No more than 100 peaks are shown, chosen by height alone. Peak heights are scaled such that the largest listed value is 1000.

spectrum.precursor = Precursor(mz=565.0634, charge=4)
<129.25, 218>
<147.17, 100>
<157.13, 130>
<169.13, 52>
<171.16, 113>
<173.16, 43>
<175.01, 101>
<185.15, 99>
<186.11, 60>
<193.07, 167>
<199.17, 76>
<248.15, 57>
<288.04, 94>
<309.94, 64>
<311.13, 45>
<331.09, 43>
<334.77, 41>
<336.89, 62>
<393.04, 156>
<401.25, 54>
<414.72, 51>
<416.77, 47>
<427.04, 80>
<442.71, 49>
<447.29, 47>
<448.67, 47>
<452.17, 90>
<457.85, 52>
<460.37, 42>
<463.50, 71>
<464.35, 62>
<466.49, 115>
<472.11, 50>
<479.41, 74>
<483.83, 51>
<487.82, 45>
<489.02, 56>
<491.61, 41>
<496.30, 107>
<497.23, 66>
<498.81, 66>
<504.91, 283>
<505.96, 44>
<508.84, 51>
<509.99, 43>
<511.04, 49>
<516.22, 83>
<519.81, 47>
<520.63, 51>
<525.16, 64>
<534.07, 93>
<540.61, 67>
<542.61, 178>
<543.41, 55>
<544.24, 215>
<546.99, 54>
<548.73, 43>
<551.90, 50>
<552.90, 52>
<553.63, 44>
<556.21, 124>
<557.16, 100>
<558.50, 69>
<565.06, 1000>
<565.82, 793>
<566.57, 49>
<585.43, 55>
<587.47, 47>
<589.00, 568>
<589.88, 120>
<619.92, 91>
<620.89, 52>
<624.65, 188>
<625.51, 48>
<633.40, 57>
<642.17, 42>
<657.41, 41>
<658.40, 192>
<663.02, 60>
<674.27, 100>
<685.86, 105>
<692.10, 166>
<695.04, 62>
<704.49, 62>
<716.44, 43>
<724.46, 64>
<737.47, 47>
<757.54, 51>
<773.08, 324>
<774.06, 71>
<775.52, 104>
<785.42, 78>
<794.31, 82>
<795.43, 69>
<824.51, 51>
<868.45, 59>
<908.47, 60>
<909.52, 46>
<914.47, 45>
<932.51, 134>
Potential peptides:
- SPSEAIKPTVAPAPPEKPERR [0.99]
Modifications: none
Formula: C99H165N29O31
Monoisotopic mass: 2256.2226 Da
Precursor error: +0.8 ppm
Bond coverage: 11 of 20
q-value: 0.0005
Precursor neutral mass: 2256.224 Da
Stretches of unproven order: S1-P2, S3-E4, P8-V10, P12-A13, P14-P18
Marked peaks:
157.13,a(2) or y(1)-H2O
175.01,y(1)
185.15,b(2)
331.09,y(2)
401.25,b(4)
460.37,y(3)
472.11,b(5)
504.91,y(8)²⁺
585.43,b(6)
589.00,y(10)²⁺
624.65,y(11)²⁺
674.27,y(12)²⁺ or b(14)²⁺
773.08,y(14)²⁺

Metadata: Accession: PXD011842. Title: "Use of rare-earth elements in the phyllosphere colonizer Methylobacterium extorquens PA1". This sample is of Methylorubrum extorquens PA1 origin. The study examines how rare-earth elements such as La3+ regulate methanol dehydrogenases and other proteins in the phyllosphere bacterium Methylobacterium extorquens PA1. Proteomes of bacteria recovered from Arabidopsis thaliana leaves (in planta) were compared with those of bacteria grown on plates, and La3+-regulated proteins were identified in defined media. Conditions of this sample: strain: PA1; material: bacterial cells. Protein cleavage by trypsin. Instrument used: Orbitrap Fusion. Fragmentation used: HCD. Fragment tolerance: 0.5 m/z.